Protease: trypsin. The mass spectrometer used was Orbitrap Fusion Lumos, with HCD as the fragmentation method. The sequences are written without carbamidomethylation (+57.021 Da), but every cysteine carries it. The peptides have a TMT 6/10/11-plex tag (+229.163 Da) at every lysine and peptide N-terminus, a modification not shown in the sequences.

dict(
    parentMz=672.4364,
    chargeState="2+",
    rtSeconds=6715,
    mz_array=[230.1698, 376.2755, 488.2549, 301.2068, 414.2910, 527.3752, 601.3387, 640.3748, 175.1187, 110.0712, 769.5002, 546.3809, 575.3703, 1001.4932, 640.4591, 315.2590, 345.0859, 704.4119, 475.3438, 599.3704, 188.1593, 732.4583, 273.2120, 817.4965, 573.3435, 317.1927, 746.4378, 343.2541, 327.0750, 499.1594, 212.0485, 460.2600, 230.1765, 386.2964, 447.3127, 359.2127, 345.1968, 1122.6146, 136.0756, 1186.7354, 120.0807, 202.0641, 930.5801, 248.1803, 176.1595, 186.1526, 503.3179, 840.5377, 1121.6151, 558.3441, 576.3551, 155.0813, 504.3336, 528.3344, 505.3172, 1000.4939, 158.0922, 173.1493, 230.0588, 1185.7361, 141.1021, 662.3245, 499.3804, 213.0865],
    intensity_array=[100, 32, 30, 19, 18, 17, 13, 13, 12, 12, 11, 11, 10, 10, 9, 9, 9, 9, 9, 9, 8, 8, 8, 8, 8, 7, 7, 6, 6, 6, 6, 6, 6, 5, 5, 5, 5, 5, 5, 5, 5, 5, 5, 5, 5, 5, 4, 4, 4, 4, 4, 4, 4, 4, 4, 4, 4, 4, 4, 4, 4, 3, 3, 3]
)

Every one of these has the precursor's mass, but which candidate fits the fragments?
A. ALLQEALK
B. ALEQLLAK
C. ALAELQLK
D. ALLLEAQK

D, which is ALLLEAQK. b and y ions matched: 6 for A, 5 for B, 4 for C and 12 for D.

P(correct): 99%
Interpreted peaks: 376.2755 is y_1 | 504.3336 is y_2 | 575.3703 is y_3 | 704.4119 is y_4 | 817.4965 is y_5 | 930.5801 is y_6 | 301.2068 is b_1 | 414.2910 is b_2 | 527.3752 is b_3 | 640.4591 is b_4 | 769.5002 is b_5 | 840.5377 is b_6 | 558.3441 is y_3-NH3 | 273.2120 is a_1 | 386.2964 is a_2 | 499.3804 is a_3 | 230.1698 is intact tag